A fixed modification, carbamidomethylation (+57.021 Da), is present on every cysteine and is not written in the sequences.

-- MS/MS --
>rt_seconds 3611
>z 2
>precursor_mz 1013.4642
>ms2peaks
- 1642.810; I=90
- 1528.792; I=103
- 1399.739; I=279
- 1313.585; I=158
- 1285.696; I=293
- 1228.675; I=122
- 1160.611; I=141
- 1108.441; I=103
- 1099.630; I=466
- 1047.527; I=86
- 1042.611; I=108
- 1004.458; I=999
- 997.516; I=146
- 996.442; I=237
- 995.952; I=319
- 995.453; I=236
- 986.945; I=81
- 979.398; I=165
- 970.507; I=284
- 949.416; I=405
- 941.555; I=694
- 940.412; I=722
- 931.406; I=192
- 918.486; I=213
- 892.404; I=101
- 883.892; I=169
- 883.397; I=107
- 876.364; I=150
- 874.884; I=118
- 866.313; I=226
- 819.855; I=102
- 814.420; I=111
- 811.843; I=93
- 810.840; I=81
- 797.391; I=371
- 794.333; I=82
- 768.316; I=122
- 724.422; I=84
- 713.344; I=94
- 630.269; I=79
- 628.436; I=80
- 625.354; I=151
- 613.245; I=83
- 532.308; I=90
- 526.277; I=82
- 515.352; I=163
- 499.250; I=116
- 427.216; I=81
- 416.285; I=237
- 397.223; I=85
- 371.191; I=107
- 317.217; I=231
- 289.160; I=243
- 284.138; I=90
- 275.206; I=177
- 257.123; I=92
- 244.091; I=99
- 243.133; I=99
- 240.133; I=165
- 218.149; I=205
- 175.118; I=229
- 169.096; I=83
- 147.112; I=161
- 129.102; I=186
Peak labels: 129.102 y1-H2O | 147.112 y1 | 243.133 b2 | 275.206 y2 | 371.191 b3 | 499.250 b4 | 532.308 y4 | 713.344 b6 | 819.855 y14-NH3 2+ | 866.313 b7 | 883.397 y15-H2O 2+ | 883.892 y15-NH3 2+ | 892.404 y15 2+ | 918.486 y8 | 931.406 b16-H2O 2+ | 940.412 b16 2+ | 979.398 b8 | 1004.458 parent-H2O 2+ | 1047.527 y9 | 1108.441 b9 | 1160.611 y10 | 1313.585 y11
Likeliest peptide: LEQQVDDLEGSLEQEKK and a calcium ion in place of two protons (+37.947 Da), position not fixed by the fragments
Confidence in the match: 0.90
Neutral mass: 2024.914 Da

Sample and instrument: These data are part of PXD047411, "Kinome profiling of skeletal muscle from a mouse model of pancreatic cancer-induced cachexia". In terms of species, the sample is from Mus musculus. Conditions of this sample: strain: C57BL/6J; material: quadriceps muscle; extract: multiplexed kinase inhibitor bead enrichment. The sample was digested using trypsin. Setup: Q Exactive HF, HCD.